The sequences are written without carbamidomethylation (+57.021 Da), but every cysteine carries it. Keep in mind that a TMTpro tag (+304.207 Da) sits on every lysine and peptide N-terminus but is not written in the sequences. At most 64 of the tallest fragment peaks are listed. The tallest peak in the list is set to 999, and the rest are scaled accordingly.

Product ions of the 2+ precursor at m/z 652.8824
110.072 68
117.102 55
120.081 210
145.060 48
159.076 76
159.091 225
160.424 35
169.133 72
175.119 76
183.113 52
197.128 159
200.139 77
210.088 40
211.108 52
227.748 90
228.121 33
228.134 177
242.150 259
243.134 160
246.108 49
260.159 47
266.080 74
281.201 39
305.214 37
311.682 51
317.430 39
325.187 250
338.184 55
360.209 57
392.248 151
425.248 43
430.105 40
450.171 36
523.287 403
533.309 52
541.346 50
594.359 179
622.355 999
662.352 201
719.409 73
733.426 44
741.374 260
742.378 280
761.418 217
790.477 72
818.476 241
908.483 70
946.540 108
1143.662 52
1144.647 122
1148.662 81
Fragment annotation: 260.159 [y(2)]; 392.248 [b(1)]; 523.287 [b(2)]; 622.355 [b(3)]; 719.409 [b(4)]; 818.476 [b(5)]; 946.540 [b(6)]; 242.150 [y(2)-H2O]; 243.134 [y(2)-NH3]; 594.359 [a(3)]; 790.477 [a(5)]; 325.187 [internal PVQ]; 305.214 [intact tag]
Interpretation: SMVPVQVQL (firm, 99%)
Chemical formula: C52[13C]7H102N12[15N]2O16S; Monoisotopic mass: 1303.7494 Da; Error: +0.6 ppm; Matched intensity: 46%; Backbone bonds with an ion: 7 of 8; Source protein: Regulator of chromosome condensation (RCC1, P18754); Protein's organism: Homo sapiens; Peptide ends: one end was not made by the enzyme; Residues whose order the peaks leave open: Q8-L9

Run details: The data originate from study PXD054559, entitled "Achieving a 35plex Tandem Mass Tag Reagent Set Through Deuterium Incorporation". The sample material stems from Homo sapiens. Sample conditions: material: cells. Protease: trypsin. Fragmentation mode: HCD.